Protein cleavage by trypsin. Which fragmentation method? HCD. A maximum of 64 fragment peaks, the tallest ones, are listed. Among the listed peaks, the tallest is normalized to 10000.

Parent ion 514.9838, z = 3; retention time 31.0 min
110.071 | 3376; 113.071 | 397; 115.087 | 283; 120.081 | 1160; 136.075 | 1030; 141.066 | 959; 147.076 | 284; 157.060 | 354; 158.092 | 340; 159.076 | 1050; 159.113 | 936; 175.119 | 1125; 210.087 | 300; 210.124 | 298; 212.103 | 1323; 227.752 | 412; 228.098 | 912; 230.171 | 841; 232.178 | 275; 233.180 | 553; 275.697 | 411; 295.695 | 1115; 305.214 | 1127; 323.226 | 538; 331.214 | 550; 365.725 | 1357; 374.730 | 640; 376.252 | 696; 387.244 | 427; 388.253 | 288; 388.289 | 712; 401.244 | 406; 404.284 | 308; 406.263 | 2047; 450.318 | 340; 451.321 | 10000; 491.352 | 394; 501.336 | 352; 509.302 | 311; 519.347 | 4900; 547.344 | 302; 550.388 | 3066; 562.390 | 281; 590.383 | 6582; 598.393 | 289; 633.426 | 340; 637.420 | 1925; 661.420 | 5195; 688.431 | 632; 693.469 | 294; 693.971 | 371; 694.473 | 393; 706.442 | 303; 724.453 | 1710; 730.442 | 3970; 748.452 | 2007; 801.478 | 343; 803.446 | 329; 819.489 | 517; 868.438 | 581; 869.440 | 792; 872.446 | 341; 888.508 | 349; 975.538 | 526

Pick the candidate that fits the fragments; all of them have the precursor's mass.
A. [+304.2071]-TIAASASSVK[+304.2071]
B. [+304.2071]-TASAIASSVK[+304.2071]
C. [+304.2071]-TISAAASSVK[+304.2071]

Option A. Match counts for b and y ions: 11 for A, 8 for B and 9 for C.

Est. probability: 99%
Ion assignments:
141.066,internal-AS-H2O
159.076,internal-AS
275.697,y2^2
305.214,tag ion
406.263,b1
451.321,y1
491.352,a2
501.336,b2-H2O
519.347,b2
550.388,y2
562.390,a3
590.383,b3
633.426,a4
637.420,y3
661.420,b4
706.442,y4-H2O
724.453,y4
730.442,b5-H2O
748.452,b5
801.478,b6-H2O
819.489,b6
888.508,b7-H2O
975.538,b8-H2O